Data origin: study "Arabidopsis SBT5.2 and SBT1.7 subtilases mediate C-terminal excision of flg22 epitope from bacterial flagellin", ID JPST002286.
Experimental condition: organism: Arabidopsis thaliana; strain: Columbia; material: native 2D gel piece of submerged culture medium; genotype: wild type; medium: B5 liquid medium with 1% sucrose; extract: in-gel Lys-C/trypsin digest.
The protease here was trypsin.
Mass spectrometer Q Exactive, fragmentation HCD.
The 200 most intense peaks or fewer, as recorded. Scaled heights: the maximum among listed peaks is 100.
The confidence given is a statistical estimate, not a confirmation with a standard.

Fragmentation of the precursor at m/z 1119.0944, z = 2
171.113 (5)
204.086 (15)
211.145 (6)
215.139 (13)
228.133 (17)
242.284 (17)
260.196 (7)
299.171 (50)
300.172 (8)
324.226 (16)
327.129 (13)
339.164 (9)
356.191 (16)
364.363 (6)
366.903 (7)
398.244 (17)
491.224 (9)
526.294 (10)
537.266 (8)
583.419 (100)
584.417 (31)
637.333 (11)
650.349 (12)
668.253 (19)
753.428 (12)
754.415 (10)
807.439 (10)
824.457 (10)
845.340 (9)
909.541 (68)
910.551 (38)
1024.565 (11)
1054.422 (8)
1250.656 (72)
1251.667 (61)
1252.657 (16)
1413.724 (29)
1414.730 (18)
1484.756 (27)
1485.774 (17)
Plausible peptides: {"AVQVQNLAYPEDPNDPLLLK": "99%"}
Modifications: none
Elemental formula: C101H161N25O32
Intensity explained: 82%
Order not fixed by the main ion series: A1-V2, N6-L7, P10-E11, P13-D15, P16-L18, L19-K20
Matched peaks: 171.113 (b2) | 211.145 (int PL) | 228.133 (int VQ) | 260.196 (y2) | 299.171 (b3) | 300.172 (b3 13C) | 324.226 (int PLL) | 327.129 (int DPN) | 356.191 (int QVQ) | 398.244 (b4) | 526.294 (b5) | 537.266 (int PNDPL) | 583.419 (y5) | 584.417 (y5 13C) | 650.349 (int PNDPLL) | 668.253 (int PEDPND) | 753.428 (b7) | 807.439 (b8-NH3) | 824.457 (b8) | 909.541 (y8) | 910.551 (y8 13C) | 1024.565 (y9) | 1250.656 (y11) | 1251.667 (y11 13C) | 1413.724 (y12) | 1414.730 (y12 13C) | 1484.756 (y13)